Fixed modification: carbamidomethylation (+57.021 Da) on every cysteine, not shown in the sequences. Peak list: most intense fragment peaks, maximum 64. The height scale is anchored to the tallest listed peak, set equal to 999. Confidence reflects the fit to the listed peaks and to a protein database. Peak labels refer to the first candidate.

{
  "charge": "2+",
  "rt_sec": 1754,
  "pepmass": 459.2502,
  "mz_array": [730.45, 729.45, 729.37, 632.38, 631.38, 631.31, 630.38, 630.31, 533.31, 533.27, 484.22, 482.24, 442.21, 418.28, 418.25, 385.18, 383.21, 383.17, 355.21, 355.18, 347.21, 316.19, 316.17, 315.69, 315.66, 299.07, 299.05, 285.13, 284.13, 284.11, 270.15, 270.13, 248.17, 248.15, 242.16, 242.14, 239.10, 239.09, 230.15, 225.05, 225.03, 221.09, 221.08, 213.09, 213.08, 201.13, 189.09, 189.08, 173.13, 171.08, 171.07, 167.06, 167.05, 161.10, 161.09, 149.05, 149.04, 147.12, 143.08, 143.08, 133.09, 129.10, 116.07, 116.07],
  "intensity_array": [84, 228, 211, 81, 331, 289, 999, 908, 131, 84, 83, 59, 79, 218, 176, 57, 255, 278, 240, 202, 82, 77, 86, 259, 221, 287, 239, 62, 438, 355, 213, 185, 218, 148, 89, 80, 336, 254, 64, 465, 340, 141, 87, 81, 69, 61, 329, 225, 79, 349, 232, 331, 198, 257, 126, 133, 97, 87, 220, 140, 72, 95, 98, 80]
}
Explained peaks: 147.12 (y1 +K), 248.17 (y2 +T), 347.21 (y3 +V), 418.28 (y4 +A), 533.31 (y5 +D), 630.38 (y6 +P), 315.69 (y6++), 729.45 (y7 +V), 189.09 (b2 +ST), 385.18 (b4 +VP), 129.10 (y1-H2O), 230.15 (y2-H2O), 171.08 (b2-H2O), 270.15 (b3-H2O), 482.24 (b5-H2O), 161.10 (a2), 631.31 (y6 iso1), 730.45 (y7 iso1)
First choice: STVPDAVTK
Chance of being right: 99%
Precursor error: -0.8 ppm | Bond coverage: 7 of 8 | Observed mass: 916.486 Da

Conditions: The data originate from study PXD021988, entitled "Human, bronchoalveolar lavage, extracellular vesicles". The specimen is from Homo sapiens. Case-control proteomics study of bronchoalveolar lavage from patients suspected of lung cancer, asking whether extracellular vesicle proteomes separate lung cancer from non-cancer cases. BAL was fractionated into depleted BAL, large and small extracellular vesicles; this deposit holds large extracellular vesicle runs from one control and one cancer patient. Acellular BAL differential centrifugation and ultracentrifugation with sucrose cushion to isolate vesicles; FASP trypsin digestion; nanoLC C18 50 cm, 120 min, Orbitrap Fusion Lumos DDA HCD, label-free. Sample details: material: bronchoalveolar lavage fluid; extract: large extracellular vesicles; clinical group: non-lung cancer control. Enzyme used for proteolysis: trypsin. The data come from Orbitrap Fusion Lumos. Fragments were measured at unit resolution, so match them within 0.5 m/z.